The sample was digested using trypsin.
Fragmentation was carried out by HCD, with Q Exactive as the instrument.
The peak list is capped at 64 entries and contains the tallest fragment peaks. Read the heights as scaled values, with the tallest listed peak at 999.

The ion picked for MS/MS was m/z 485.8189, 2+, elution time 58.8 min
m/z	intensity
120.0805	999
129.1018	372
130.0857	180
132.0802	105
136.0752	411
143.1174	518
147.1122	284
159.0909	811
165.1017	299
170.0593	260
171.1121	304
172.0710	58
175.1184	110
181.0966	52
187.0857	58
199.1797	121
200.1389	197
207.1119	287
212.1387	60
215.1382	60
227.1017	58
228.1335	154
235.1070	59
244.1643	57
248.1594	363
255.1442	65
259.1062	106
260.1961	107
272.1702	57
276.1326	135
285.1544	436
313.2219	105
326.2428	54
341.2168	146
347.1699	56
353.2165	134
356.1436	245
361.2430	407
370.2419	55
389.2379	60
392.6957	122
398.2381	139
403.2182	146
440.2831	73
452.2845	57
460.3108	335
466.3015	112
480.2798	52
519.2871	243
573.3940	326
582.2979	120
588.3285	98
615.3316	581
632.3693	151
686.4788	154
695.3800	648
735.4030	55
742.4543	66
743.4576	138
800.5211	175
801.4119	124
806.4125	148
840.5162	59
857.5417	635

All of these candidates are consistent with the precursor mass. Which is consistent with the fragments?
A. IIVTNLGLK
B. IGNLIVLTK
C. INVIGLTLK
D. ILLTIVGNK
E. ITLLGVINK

Best fit: B
Ion matches (b and y): 4 for A, 11 for B, 6 for C, 2 for D and 3 for E.

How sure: almost certain
Fragment matches:
129.1018	y1-H2O
130.0857	y1-NH3
143.1174	a2
147.1122	y1
171.1121	b2
248.1594	y2
285.1544	b3
326.2428	internal LIV
341.2168	internal NLI
361.2430	y3
370.2419	a4
398.2381	b4
440.2831	internal NLIV
460.3108	y4
573.3940	y5
686.4788	y6
800.5211	y7
840.5162	y8-NH3
857.5417	y8